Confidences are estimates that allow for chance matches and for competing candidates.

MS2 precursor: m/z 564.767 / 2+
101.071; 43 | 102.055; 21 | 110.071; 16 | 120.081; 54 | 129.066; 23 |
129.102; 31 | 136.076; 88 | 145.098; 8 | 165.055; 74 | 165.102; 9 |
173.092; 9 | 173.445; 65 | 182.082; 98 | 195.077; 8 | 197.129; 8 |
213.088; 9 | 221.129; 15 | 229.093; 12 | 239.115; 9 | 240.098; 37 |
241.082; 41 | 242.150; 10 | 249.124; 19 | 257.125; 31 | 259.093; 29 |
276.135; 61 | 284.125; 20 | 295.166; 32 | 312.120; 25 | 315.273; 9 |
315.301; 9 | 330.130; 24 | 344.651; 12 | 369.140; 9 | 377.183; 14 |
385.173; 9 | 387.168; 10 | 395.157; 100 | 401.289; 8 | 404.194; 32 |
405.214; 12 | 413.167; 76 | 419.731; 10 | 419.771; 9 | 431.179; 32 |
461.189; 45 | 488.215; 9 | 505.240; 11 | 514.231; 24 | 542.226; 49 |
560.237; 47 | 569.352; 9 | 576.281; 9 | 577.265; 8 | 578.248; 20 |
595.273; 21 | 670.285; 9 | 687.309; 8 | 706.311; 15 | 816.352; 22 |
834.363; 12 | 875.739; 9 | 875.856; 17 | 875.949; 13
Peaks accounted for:
182.082  y1
295.166  y2
259.093  b2
330.130  b3
431.179  b4
578.248  b5
706.311  b6
834.363  b7
405.214  y3-H2O
241.082  b2-H2O
312.120  b3-H2O
413.167  b4-H2O
560.237  b5-H2O
816.352  b7-H2O
102.055  a1
377.183  internal-TFQ
404.194  internal-FQQ
505.240  internal-TFQQ
101.071  Q immonium
120.081  F immonium
136.076  Y immonium
Rank 1: EEATFQQIY [near certain]
Mods: none
Formula: C51H73N11O18
Bond coverage: 7 of 8
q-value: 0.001
Taxon: Homo sapiens
Observed mass: 1127.519 Da

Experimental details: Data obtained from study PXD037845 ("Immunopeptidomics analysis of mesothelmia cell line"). The origin of the sample is Homo sapiens. No protease step here; the peptides were measured undigested. Measurements were performed with Orbitrap Fusion as the instrument.